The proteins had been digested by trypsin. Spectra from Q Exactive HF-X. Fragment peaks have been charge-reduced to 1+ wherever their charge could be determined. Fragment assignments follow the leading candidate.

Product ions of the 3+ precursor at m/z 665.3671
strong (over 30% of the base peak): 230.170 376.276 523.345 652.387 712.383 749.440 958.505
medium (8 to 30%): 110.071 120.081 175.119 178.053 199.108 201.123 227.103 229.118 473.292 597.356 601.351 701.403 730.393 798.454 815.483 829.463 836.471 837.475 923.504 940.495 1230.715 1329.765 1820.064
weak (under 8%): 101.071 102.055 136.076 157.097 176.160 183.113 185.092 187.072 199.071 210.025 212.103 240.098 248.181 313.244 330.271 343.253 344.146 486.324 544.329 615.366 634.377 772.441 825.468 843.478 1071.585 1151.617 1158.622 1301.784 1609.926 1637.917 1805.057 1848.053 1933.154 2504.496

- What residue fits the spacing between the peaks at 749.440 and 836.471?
  With a residue mass of 87.032, serine (S) matches the gap of 87.031.

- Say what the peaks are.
  376.28 y1 | 523.35 y2 | 652.39 y3 | 749.44 y4 | 836.47 y5 | 923.50 y6 | 1151.62 y8 | 187.07 b2 | 615.37 b4 | 730.39 b5 | 843.48 b6 | 958.51 b7 | 1071.59 b8 | 1158.62 b9 | 634.38 y3-H2O | 240.10 b3-H2O | 597.36 b4-H2O | 712.38 b5-H2O | 825.47 b6-H2O | 940.50 b7-H2O | 102.06 a1 | 815.48 a6 | 157.10 int SP-CO | 183.11 int IS-H2O | 185.09 int SP | 199.11 int PE-CO | 201.12 int IS | 227.10 int PE | 229.12 int DI | 344.15 int DID | 473.29 int K(tmt)D | 486.32 int GAK(tmt) | 544.33 int AK(tmt)D | 601.35 int GAK(tmt)D | 701.40 int K(tmt)DID | 120.08 F immonium | 230.17 tag ion | 837.48 y5 isotope

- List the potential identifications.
  - EGAK(tmt)DIDISSPEFK(tmt), very strong, 99%

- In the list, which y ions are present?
  y1, y2, y3, y4, y5, y6 and y8.

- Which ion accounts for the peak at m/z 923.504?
  mz=923.504; ion=y6; description=the last 6 residues (SSPEFK), charge 1+